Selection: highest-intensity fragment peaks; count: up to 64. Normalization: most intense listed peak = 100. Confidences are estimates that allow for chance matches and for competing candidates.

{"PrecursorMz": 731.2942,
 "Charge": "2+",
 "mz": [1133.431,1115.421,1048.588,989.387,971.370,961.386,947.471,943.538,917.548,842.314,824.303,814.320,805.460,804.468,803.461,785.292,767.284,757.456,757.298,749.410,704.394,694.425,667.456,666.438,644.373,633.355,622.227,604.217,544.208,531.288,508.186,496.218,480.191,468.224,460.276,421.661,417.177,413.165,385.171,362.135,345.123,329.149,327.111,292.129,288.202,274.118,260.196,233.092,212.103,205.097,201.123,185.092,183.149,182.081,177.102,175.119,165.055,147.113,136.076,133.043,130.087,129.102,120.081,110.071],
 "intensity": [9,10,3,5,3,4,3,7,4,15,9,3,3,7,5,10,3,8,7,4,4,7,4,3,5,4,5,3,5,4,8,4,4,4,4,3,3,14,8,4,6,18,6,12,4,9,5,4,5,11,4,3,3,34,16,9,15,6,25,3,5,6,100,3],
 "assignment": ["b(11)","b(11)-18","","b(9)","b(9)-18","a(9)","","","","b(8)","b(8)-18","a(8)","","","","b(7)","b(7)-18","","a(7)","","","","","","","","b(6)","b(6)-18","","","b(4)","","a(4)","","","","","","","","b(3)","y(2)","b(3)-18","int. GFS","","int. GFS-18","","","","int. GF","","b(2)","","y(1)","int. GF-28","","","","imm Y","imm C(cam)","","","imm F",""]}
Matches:
#1 PSC(cam)YGGYGFSGFY 0.99
Precursor mass error: +2.2 ppm
Share of listed intensity explained: 64%
Backbone bonds with an ion: 9 of 12
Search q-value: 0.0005
Taxon: Homo sapiens
Precursor neutral mass: 1460.574 Da
Order taken from the database: P1-S2, S10-G11

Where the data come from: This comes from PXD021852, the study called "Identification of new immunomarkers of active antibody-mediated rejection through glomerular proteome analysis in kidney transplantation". The sample material stems from Homo sapiens. The protein sample was treated with trypsin for digestion. Instrument of acquisition: Orbitrap Fusion Lumos.